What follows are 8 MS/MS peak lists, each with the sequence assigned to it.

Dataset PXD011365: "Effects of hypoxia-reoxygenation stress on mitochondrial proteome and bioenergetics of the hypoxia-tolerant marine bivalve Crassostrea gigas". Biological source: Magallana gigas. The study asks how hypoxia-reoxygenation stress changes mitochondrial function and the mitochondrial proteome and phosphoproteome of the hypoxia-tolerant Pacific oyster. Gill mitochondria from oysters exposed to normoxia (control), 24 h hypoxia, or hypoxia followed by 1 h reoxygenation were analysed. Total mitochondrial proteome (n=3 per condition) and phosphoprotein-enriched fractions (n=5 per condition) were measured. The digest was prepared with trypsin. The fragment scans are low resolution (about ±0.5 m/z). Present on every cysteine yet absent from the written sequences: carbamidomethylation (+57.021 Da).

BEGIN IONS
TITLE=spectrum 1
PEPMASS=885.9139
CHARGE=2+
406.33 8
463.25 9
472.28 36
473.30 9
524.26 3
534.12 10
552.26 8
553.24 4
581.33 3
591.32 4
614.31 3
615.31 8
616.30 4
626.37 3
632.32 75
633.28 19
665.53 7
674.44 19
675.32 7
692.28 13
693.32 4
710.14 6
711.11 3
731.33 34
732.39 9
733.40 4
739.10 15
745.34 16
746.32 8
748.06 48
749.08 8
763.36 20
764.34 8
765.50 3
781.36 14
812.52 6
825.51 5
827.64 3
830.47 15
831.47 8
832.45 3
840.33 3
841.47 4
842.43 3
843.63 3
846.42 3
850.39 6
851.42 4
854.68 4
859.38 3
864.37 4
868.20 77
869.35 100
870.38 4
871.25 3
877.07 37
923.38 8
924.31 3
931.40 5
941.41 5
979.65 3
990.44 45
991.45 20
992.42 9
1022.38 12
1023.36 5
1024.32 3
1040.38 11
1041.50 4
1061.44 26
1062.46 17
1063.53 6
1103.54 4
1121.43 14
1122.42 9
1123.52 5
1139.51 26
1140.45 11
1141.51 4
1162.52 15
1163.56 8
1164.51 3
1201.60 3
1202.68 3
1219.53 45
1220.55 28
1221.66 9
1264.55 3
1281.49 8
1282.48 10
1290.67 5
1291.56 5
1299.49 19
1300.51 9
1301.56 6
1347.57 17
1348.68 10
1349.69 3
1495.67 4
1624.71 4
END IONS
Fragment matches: {"472.28": "y4", "632.32": "y5 +C", "731.33": "y6 +V", "830.47": "y7 +V", "990.44": "y8 +C", "1061.44": "y9 +A", "1162.52": "y10 +T", "1219.53": "y11 +G", "1290.67": "y12 +A", "1347.57": "y13 +G", "674.44": "y13²⁺", "748.06": "y14²⁺ +F", "552.26": "b5", "710.14": "b7 +GT", "781.36": "b8 +A", "941.41": "b9 +C", "1040.38": "b10 +V", "1139.51": "b11 +V", "1299.49": "b12 +C", "1495.67": "b14 +PV", "614.31": "y5-H2O", "615.31": "y5-NH3", "1201.60": "y11-H2O", "463.25": "b4-H2O", "534.12": "b5-H2O", "591.32": "b6-H2O", "692.28": "b7-H2O", "763.36": "b8-H2O", "923.38": "b9-H2O", "1022.38": "b10-H2O", "1121.43": "b11-H2O", "1281.49": "b12-H2O", "524.26": "a5", "581.33": "a6", "877.07": "precursor-H2O²⁺", "473.30": "y4 iso1", "553.24": "b5 iso1", "616.30": "y5-NH3 iso1", "633.28": "y5 iso1", "693.32": "b7-H2O iso1", "711.11": "b7 iso1", "732.39": "y6 iso1", "764.34": "b8-H2O iso1", "831.47": "y7 iso1", "924.31": "b9-H2O iso1", "991.45": "y8 iso1", "1023.36": "b10-H2O iso1", "1041.50": "b10 iso1", "1062.46": "y9 iso1", "1122.42": "b11-H2O iso1", "1140.45": "b11 iso1", "1163.56": "y10 iso1", "1202.68": "y11-H2O iso1", "1220.55": "y11 iso1", "1300.51": "b12 iso1", "1348.68": "y13 iso1"}
Proposed peptide: EFFGAGTACVVCPVEK (prob. 99%)

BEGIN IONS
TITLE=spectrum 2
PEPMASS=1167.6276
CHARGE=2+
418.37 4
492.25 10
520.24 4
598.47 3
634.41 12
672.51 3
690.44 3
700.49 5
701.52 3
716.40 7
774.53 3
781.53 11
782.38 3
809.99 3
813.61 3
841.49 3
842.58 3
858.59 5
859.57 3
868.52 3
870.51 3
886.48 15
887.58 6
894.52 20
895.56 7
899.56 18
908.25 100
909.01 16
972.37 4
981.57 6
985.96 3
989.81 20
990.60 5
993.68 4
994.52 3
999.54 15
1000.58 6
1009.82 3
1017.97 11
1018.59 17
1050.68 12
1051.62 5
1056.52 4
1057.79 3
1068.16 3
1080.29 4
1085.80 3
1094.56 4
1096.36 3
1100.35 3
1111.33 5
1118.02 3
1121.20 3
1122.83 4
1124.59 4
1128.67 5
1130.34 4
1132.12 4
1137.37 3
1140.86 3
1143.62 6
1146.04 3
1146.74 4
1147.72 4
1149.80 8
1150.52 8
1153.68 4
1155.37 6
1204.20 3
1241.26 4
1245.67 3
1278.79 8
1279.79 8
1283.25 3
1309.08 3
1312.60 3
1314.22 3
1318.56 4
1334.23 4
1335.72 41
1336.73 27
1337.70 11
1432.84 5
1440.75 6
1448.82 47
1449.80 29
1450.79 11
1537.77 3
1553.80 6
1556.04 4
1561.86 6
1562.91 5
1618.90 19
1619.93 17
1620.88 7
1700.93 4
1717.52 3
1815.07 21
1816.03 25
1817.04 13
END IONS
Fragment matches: {"418.37": "y4", "634.41": "y6 +SE", "781.53": "y7 +F", "894.52": "y8 +L", "993.68": "y9 +V", "1050.68": "y10 +G", "1278.79": "y12 +NN", "1335.72": "y13 +G", "1448.82": "y14 +L", "1561.86": "y15 +I", "1618.90": "y16 +G", "809.99": "y16²⁺", "1815.07": "y18 +PV", "908.25": "y18²⁺", "989.81": "y19²⁺ +Y", "1017.97": "y20²⁺ +G", "520.24": "b4", "716.40": "b6 +PV", "886.48": "b8 +GI", "999.54": "b9 +L", "1440.75": "b14", "1553.80": "b15 +L", "1146.74": "y11-H2O", "1147.72": "y11-NH3", "868.52": "b8-H2O", "981.57": "b9-H2O", "1153.68": "b11-NH3", "492.25": "a4", "858.59": "a8", "782.38": "y7 iso1", "887.58": "b8 iso1", "895.56": "y8 iso1", "1000.58": "b9 iso1", "1051.62": "y10 iso1", "1279.79": "y12 iso1", "1336.73": "y13 iso1", "1449.80": "y14 iso1", "1562.91": "y15 iso1", "1619.93": "y16 iso1", "1816.03": "y18 iso1"}
Proposed peptide: LWGYPVGILGNNGVLFSESALK (prob. 99%)

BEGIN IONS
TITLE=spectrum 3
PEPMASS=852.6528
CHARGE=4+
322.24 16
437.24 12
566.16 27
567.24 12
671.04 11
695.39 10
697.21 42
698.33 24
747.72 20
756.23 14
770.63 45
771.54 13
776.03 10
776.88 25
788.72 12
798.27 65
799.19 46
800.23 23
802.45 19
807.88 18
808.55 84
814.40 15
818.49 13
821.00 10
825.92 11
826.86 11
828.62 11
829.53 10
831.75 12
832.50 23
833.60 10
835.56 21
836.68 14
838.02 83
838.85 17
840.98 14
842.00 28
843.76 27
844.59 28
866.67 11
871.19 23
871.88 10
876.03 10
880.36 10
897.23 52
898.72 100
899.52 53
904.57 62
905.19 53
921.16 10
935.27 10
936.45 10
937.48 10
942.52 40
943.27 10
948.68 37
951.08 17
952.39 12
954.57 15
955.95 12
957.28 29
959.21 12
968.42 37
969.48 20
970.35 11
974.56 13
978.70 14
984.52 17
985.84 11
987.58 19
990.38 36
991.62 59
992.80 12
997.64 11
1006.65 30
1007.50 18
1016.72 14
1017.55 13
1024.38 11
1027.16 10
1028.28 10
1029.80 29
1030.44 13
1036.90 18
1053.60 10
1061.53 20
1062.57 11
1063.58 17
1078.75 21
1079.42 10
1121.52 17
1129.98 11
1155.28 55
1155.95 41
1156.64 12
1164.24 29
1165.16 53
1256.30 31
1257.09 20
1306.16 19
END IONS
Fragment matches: {"322.24": "y2 +FR", "437.24": "y3 +D", "566.16": "y4 +E", "697.21": "y5 +M", "798.27": "y6 +T", "897.23": "y7 +V", "968.42": "y8 +A", "974.56": "b8", "1006.65": "b17²⁺", "1164.24": "b20²⁺ +LDS", "1256.30": "b22²⁺ +LA", "838.02": "b22³⁺", "904.57": "b24³⁺ +VT", "880.36": "y7-NH3", "567.24": "y4 iso1", "698.33": "y5 iso1", "969.48": "y8 iso1"}
Proposed peptide: EKM(+15.99)DLIDLEDEHIDAEVLDSLAVTMEDFR (prob. 99%)

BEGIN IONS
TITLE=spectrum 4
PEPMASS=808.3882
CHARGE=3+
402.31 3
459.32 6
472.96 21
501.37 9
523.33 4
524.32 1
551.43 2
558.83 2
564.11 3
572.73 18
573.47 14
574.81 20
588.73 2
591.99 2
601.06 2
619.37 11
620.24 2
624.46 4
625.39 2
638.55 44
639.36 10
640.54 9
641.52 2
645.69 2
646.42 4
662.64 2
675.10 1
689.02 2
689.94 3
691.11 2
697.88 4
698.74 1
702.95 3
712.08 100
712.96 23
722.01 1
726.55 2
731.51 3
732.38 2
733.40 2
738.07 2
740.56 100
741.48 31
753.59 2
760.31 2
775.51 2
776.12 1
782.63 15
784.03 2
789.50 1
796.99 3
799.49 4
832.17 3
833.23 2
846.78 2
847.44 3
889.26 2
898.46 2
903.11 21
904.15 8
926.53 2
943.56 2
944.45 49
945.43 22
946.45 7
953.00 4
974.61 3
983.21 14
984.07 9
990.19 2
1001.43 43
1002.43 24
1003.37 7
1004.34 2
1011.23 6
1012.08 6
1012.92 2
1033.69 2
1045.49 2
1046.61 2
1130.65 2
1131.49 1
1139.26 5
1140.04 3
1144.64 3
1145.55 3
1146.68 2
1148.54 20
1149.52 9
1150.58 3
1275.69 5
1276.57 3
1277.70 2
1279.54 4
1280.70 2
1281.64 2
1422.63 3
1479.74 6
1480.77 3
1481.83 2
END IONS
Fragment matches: {"402.31": "y4", "459.32": "y5 +G", "619.37": "y6 +C", "847.44": "y8 +DI", "944.45": "y9 +P", "472.96": "y9²⁺", "1001.43": "y10 +G", "501.37": "y10²⁺", "1148.54": "y11 +F", "574.81": "y11²⁺", "1279.54": "y12 +M", "689.94": "y13²⁺ +V", "898.46": "b8", "1045.49": "b9 +F", "1144.64": "b10 +V", "572.73": "b10²⁺", "1275.69": "b11 +M", "638.55": "b11²⁺", "1422.63": "b12 +F", "712.08": "b12²⁺", "1479.74": "b13 +G", "740.56": "b13²⁺", "903.11": "b16²⁺ +PDI", "983.21": "b17²⁺ +C", "945.43": "y9 iso1", "1002.43": "y10 iso1", "1145.55": "b10 iso1", "1149.52": "y11 iso1", "1276.57": "b11 iso1", "1280.70": "y12 iso1", "1480.77": "b13 iso1"}
Proposed peptide: KLHGDSPYFVMFGPDICGPGTK (prob. 99%)

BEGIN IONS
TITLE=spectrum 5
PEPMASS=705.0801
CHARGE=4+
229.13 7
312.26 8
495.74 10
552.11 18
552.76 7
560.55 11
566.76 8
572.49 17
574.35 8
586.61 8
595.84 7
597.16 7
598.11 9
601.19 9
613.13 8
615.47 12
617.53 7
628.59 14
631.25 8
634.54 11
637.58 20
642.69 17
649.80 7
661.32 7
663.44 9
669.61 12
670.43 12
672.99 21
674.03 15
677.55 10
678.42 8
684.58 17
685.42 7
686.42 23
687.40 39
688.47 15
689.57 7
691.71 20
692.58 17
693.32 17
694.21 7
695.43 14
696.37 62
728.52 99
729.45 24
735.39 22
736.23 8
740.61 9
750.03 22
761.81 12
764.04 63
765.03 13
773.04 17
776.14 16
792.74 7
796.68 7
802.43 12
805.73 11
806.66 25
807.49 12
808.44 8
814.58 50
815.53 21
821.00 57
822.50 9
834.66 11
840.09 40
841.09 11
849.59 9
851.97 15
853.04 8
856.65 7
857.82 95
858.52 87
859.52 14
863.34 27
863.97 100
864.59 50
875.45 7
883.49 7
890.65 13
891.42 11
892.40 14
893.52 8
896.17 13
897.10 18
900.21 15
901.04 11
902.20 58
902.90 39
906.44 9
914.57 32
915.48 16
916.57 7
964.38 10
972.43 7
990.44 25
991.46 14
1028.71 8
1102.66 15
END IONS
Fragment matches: {"312.26": "y2 +HR", "574.35": "y4 +FD", "875.45": "y7 +GED", "728.52": "y13²⁺", "764.04": "y14²⁺ +A", "814.58": "y15²⁺ +T", "857.82": "y16²⁺ +S", "914.57": "y17²⁺ +L", "1028.71": "y19²⁺ +EV", "821.00": "y23³⁺", "863.97": "y24³⁺ +E", "902.20": "y25³⁺ +D", "229.13": "b2 +ID", "615.47": "b6", "990.44": "b9 +FEV", "991.46": "b9 iso1"}
Proposed peptide: IDEGSIFEVLSTAGDTHLGGEDFDHR (prob. 99%)

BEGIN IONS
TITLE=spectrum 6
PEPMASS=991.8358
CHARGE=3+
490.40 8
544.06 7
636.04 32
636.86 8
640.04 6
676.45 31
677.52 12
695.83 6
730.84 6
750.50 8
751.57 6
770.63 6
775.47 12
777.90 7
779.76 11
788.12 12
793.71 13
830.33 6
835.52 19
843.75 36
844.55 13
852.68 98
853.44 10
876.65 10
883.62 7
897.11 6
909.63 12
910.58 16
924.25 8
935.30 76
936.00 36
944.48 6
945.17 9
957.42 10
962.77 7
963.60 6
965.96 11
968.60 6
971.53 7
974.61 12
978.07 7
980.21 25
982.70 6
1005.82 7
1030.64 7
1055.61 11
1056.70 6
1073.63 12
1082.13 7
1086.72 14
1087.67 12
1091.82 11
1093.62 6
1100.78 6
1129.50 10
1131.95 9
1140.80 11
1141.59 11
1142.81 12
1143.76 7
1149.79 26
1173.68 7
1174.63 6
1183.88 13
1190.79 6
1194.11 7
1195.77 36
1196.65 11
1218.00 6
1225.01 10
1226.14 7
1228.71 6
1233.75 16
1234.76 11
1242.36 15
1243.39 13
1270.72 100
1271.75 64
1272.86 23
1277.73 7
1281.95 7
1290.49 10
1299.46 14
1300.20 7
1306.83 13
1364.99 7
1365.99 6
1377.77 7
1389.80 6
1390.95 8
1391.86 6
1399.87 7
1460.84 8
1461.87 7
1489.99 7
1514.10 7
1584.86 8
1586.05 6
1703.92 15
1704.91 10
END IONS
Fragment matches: {"490.40": "y4", "676.45": "y6 +SV", "775.47": "y7 +V", "876.65": "y8 +T", "1086.72": "y10 +PL", "544.06": "y10²⁺", "1173.68": "y11 +S", "1270.72": "y12 +P", "636.04": "y12²⁺", "1399.87": "y13 +E", "1584.86": "y15 +AN", "980.21": "y18²⁺ +NFL", "1129.50": "b10", "1389.80": "b12 +FL", "1460.84": "b13 +A", "788.12": "b14²⁺ +N", "1703.92": "b15 +E", "852.68": "b15²⁺", "944.48": "b17²⁺ +PS", "1149.79": "b21²⁺", "1299.46": "b24²⁺ +SVI", "843.75": "b15-H2O²⁺", "1140.80": "b21-H2O²⁺", "1290.49": "b24-H2O²⁺", "677.52": "y6 iso1", "1087.67": "y10 iso1", "1174.63": "y11 iso1", "1271.75": "y12 iso1", "1461.87": "b13 iso1", "1586.05": "y15 iso1", "1704.91": "b15 iso1"}
Proposed peptide: LHLQSTDYGNFLANEPSPLTVSVIDDK (prob. 99%)

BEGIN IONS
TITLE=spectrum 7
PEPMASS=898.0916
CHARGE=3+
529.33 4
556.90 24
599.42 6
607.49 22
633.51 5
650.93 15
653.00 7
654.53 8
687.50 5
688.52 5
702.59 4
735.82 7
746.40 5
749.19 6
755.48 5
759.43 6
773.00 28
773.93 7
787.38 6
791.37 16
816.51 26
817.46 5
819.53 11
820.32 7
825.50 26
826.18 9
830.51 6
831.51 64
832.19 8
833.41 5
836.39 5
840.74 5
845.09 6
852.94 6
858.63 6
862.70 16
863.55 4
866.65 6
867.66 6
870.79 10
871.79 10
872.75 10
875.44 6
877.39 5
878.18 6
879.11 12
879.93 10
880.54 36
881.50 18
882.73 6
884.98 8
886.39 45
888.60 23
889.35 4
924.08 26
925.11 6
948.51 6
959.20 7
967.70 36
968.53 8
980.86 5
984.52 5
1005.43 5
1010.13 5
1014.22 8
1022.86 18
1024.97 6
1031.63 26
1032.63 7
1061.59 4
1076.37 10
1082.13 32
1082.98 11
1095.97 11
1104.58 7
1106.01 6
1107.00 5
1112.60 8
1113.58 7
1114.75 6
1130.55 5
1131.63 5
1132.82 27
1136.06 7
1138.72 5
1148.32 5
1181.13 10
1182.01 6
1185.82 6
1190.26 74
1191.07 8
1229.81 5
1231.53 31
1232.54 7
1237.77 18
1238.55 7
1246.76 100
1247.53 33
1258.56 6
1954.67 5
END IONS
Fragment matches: {"599.42": "y5", "1112.60": "y10", "556.90": "y10²⁺", "607.49": "y11²⁺ +T", "650.93": "y12²⁺ +S", "773.00": "y14²⁺ +PF", "816.51": "y15²⁺ +S", "880.54": "y16²⁺ +Q", "924.08": "y17²⁺ +S", "967.70": "y18²⁺ +S", "1031.63": "y19²⁺ +Q", "1082.13": "y20²⁺ +T", "1132.82": "y21²⁺ +T", "1190.26": "y22²⁺ +D", "1246.76": "y23²⁺ +I", "831.51": "y23³⁺", "759.43": "b7", "1061.59": "b10 +SSQ", "791.37": "b15²⁺", "1181.13": "y22-H2O²⁺", "1237.77": "y23-H2O²⁺", "1130.55": "b11-H2O", "1095.97": "b21-H2O²⁺", "1113.58": "y10 iso1"}
Proposed peptide: TVIDTTQSSQSPFSTPNSSQDSLHK (prob. 99%)

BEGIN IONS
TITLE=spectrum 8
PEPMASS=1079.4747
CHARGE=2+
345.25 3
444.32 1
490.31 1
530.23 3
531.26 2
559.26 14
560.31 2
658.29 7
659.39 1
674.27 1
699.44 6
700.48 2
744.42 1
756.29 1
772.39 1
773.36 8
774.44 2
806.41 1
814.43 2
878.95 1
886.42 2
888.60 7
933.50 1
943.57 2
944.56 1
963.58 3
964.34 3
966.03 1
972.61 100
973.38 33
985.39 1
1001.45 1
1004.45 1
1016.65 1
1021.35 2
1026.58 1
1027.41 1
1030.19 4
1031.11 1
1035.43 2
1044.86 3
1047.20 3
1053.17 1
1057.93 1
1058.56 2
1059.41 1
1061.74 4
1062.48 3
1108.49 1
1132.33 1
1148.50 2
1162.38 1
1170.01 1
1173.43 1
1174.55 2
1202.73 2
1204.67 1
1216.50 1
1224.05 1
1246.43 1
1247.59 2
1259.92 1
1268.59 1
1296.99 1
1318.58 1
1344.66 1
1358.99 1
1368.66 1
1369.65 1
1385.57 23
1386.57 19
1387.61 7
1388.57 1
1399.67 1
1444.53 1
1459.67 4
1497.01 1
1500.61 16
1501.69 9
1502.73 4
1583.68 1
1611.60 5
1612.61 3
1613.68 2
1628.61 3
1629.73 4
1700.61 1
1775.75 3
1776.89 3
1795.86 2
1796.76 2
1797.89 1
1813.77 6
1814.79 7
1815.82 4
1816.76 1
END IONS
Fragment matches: {"345.25": "y3 +PTK", "699.44": "y7", "1058.56": "y10 +DED", "1385.57": "y13 +PDD", "1500.61": "y14 +D", "1628.61": "y15 +Q", "1775.75": "y16 +F", "888.60": "y16²⁺", "972.61": "y18²⁺ +PA", "1030.19": "y19²⁺ +D", "530.23": "b5", "658.29": "b6 +Q", "773.36": "b7 +D", "1459.67": "b13", "1813.77": "b17", "1611.60": "y15-NH3", "963.58": "y18-H2O²⁺", "1795.86": "b17-H2O", "659.39": "b6 iso1", "700.48": "y7 iso1", "774.44": "b7 iso1", "1059.41": "y10 iso1", "1386.57": "y13 iso1", "1501.69": "y14 iso1", "1612.61": "y15-NH3 iso1", "1629.73": "y15 iso1", "1776.89": "y16 iso1", "1814.79": "b17 iso1"}
Proposed peptide: VDPAFQDPDDDEDGPSLPTK (prob. 99%)